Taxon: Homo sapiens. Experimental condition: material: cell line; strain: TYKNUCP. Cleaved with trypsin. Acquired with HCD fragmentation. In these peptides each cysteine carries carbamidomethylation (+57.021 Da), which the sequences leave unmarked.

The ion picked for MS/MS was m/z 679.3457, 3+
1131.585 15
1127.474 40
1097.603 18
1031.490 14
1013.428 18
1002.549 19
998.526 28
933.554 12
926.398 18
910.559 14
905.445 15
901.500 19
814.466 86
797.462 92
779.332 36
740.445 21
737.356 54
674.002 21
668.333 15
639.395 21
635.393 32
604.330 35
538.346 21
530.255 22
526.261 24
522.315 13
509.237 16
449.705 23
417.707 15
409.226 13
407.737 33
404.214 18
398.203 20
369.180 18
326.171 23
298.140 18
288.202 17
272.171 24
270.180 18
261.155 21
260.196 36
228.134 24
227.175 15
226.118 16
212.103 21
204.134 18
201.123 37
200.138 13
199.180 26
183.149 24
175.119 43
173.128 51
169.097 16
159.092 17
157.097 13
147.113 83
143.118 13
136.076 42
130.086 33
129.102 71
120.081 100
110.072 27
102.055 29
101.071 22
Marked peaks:
147.113	y1 +K
204.134	y2 +G
404.214	y4 +AE
604.330	y6 +SL
814.466	y8 +PI
407.737	y8²⁺
901.500	y9 +S
1002.549	y10 +T
1131.585	y11 +E
398.203	b5
526.261	b6 +Q
737.356	b8 +PN
905.445	b10 +PA
129.102	y1-H2O
130.086	y1-NH3
509.237	b6-NH3
298.140	PAE internal
101.071	imm(Q)
102.055	imm(E)
Proposed sequence: GPSGVQPNPAETSPISLAEGK
Reliability: almost certain
Precursor error: -3.4 ppm
Explained intensity: 35%
Source protein: Rho GTPase-activating protein 31 (ARHGAP31, Q2M1Z3)
Organism: Homo sapiens
Order not fixed by the main ion series: G1-V5, P7-N8, P9-A10, P14-I15, S16-L17, A18-E19